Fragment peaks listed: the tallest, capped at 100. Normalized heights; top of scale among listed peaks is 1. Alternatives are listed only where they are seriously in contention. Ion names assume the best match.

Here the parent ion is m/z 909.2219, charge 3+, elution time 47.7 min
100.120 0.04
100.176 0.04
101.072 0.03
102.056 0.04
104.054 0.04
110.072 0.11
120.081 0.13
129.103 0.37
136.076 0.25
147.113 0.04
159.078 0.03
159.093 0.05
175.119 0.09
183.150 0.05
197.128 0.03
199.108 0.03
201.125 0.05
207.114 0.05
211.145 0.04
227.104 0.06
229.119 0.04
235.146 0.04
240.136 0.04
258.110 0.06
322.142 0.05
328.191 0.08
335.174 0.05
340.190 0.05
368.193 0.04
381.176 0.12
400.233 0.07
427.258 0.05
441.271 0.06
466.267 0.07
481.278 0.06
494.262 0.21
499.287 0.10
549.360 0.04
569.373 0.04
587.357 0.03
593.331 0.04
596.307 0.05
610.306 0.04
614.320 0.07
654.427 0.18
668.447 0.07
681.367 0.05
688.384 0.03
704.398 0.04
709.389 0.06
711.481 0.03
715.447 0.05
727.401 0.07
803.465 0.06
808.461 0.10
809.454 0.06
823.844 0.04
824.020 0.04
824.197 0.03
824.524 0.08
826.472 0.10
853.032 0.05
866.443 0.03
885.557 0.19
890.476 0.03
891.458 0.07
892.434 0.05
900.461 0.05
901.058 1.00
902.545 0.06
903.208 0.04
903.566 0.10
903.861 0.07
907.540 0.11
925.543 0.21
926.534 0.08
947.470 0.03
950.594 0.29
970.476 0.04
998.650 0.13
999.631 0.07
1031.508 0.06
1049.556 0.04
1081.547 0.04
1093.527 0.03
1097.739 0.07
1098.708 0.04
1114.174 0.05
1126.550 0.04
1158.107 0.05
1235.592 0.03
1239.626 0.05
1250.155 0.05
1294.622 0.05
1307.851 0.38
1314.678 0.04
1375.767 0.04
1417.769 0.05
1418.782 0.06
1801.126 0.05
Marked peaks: y1 +R 175.119, y5 587.357, y6 +K 715.447, y8 +GL 885.557, y9 +L 998.650, y10^2 +V 549.360, y12 +PL 1307.851, y12^2 654.427, y15^2 +PEL 824.020, y17 +PG 1801.126, y17^2 901.058, y18^2 +V 950.594, y21^2 +DLV 1114.174, b2 +EQ 258.110, b4 +KI 499.287, b5 +D 614.320, b6 +L 727.401, b7 +V 826.472, b8 +V 925.543, b13 1418.782, b3-18 368.193, b4-18 481.278, b5-18 596.307, b6-18 709.389, b7-18 808.461, b7-17 809.454, b8-18 907.540, a1 102.056, precursor-18^3 903.208, LP-28 internal 183.150, VP internal 197.128, PE-28 internal 199.108, ID-28 internal 201.125, LP internal 211.145, PE internal 227.104, ID internal 229.119, DLV internal 328.191, PEL internal 340.190, PGPE internal 381.176, DLVV internal 427.258, IDLV internal 441.271, PGPEL internal 494.262, Imm-Q 101.072, y15^2 13C 824.524
Assignment: EQKIDLVVPGPELPLVLGLKEALVR
Probability: 0.99
Mods: none
Precursor mass error: +10.5 ppm
Intensity explained: 59%
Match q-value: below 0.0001
Source protein: Phosphoribosylamine--glycine ligase (purD, Q72ET0)
Residues: 60-84
Observed mass: 2724.644 Da
Order not fixed by the main ion series: E1-Q2, K3-I4, P9-G10, P11-L13, P14-L15, G18-L19, E21-V24

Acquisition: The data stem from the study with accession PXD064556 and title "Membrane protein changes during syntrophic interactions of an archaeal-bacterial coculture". The study covers Nitratidesulfovibrio vulgaris str. Hildenborough and Methanococcus maripaludis S2. Recorded for this sample: material: whole cells; medium: CCMA medium, anaerobic, 37 °C; time: stationary phase. Cleavage enzyme: trypsin. Spectra were acquired by HCD fragmentation; the instrument was Orbitrap Exploris 480.